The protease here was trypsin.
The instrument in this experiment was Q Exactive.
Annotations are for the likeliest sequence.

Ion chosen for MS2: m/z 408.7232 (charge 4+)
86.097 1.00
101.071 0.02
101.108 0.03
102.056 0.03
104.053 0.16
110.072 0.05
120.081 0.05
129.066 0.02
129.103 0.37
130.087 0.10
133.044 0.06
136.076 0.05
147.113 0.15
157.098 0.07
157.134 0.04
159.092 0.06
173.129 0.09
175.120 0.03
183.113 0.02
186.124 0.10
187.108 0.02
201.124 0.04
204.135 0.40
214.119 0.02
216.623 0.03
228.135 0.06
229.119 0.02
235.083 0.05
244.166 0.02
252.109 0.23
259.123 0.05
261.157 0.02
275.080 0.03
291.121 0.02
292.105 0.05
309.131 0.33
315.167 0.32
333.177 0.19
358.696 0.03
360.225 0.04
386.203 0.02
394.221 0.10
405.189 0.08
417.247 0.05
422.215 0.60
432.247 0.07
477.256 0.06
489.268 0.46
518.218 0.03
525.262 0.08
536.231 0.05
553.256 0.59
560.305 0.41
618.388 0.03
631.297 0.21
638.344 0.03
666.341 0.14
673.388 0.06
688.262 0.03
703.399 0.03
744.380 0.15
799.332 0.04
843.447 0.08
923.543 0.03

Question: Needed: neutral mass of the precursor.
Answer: 1630.864 Da, the result of (m/z minus 1.00728) times 4.

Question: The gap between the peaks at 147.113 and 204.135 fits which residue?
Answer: That is a gap of 57.022, so it matches glycine (G) (residue mass 57.021).

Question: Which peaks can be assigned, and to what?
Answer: 147.11 y1, 204.14 y2, 360.23 y4, 417.25 y5, 631.30 b5, 744.38 b6, 843.45 b7, 129.10 y1-H2O, 130.09 y1-NH3, 186.12 y2-H2O, 187.11 y2-NH3, 214.12 internal-GGV, 275.08 internal-C(+57.02)GG, 86.10 immonium L/I, 101.11 immonium K, 102.06 immonium E, 110.07 immonium H, 133.04 immonium C(cam)

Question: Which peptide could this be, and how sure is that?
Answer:
1. LHNHEIVLVC(+57.02)GGVGK (prob. 0.99)